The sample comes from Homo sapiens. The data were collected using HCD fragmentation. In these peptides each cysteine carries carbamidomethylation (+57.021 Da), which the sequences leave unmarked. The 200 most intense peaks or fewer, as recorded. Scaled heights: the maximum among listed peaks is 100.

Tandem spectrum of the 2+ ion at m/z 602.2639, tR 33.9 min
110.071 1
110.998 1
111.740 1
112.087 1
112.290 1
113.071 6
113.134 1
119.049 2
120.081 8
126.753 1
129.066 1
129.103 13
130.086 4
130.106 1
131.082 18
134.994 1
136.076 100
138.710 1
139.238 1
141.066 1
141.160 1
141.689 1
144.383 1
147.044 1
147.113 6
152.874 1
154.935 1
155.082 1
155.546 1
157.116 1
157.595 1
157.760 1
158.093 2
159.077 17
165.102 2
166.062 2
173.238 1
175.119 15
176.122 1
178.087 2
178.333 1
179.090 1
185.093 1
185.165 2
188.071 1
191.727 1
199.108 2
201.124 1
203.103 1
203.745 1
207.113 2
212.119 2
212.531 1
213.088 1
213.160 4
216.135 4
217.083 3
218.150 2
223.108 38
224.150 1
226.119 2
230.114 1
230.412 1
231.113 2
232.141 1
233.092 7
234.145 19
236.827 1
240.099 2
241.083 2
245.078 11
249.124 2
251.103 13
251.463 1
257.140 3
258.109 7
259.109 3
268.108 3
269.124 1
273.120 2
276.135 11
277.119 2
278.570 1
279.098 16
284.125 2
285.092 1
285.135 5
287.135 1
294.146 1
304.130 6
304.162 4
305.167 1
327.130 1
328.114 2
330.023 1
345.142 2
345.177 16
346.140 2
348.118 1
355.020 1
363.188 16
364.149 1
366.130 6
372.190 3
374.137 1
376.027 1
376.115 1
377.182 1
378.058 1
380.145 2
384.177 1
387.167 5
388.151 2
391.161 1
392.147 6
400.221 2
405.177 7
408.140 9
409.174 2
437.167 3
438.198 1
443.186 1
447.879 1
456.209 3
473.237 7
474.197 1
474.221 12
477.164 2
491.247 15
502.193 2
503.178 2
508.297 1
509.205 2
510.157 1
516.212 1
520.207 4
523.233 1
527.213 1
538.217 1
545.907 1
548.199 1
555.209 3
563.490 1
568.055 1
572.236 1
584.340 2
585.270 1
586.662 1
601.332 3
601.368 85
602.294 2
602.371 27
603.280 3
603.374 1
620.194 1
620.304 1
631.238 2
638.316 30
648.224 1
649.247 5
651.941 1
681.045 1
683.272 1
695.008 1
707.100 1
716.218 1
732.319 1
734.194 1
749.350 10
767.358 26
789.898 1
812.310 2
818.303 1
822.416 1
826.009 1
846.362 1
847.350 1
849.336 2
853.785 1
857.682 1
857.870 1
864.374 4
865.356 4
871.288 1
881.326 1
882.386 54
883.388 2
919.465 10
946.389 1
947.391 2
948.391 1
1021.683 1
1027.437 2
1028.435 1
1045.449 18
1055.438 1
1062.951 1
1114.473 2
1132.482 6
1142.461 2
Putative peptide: ASYDEFQESK - 0.99
PTMs: none | Matched intensity: 65% | Backbone bonds with an ion: 9 of 9 | Protein match: Pancreatic lipase-related protein 2 (PNLIPRP2, P54317) | Residues: 305-314 | Organism: Homo sapiens | Observed mass: 1202.513 Da | Order taken from the database: none
Peak labels: immonium Y = 136.076, y(7) = 882.386, internal SY-CO = 223.108, y(5) = 638.316, y(6) = 767.358, y(2) = 234.145, y(8) = 1045.449, a(2) = 131.082, b(2) = 159.077, y(3)-H2O = 345.177, internal YD = 279.098, y(3) = 363.188, y(4) = 491.247, y(1)-H2O = 129.103, internal SY = 251.103, y(4)-NH3 = 474.221, internal FQ = 276.135, internal DE = 245.078, y(6)-H2O = 749.350, internal YDE = 408.140, immonium F = 120.081, internal QE = 258.109, internal EFQ = 405.177, y(4)-H2O = 473.237, internal SY-H2O = 233.092, internal DEF = 392.147, y(9) = 1132.482, internal SYD = 366.130, y(1) = 147.113, b(3)-H2O = 304.130, internal EFQ-H2O = 387.167, y(7)-H2O = 864.374, y(2)-H2O = 216.135, internal DEFQ = 520.207, y(7)-NH3 = 865.356, y(1)-NH3 = 130.086, internal EF-H2O = 259.109, internal ES = 217.083, internal YDEF = 555.209, b(4) = 437.167, internal QES = 345.142, internal QE-H2O = 240.099, a(4) = 409.174, internal EF-CO = 249.124, y(9)-H2O = 1114.473, y(7) iso1 = 883.388, internal EF = 277.119, y(8)-H2O = 1027.437, b(2)-H2O = 141.066, y(5)-H2O = 620.304, internal SYD-H2O = 348.118, a(3) = 294.146, b(5)-H2O = 548.199, y(8)-H2O iso1 = 1028.435, internal DEF-H2O = 374.137, y(1)-H2O iso1 = 130.106, internal QES-H2O = 327.130, y(8)++ = 523.233, internal QE-CO = 230.114